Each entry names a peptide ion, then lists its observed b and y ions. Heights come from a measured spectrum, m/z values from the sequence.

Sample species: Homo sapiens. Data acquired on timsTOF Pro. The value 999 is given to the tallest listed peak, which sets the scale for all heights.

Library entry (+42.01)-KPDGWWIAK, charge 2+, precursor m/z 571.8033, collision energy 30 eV
m/z=218.150 | i=860 | id=y2
m/z=331.234 | i=999 | id=y3
m/z=440.214 | i=582 | id=b4
m/z=703.393 | i=648 | id=y5
m/z=812.373 | i=734 | id=b6
m/z=925.457 | i=827 | id=b7
m/z=996.494 | i=390 | id=b8

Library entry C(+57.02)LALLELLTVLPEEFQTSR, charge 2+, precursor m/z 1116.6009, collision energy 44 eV
m/z=571.327 | i=586 | id=b5
m/z=700.370 | i=797 | id=b6
m/z=813.454 | i=538 | id=b7
m/z=926.538 | i=999 | id=b8
m/z=993.464 | i=739 | id=y8
m/z=1106.548 | i=596 | id=y9
m/z=1239.738 | i=480 | id=b11

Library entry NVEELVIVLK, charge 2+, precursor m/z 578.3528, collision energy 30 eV
m/z=260.197 | i=202 | id=y2
m/z=343.161 | i=340 | id=b3
m/z=472.204 | i=224 | id=b4
m/z=472.349 | i=388 | id=y4
m/z=571.418 | i=388 | id=y5
m/z=585.288 | i=525 | id=b5
m/z=684.356 | i=409 | id=b6
m/z=684.502 | i=284 | id=y6
m/z=813.544 | i=999 | id=y7
m/z=942.587 | i=409 | id=y8
m/z=1041.655 | i=474 | id=y9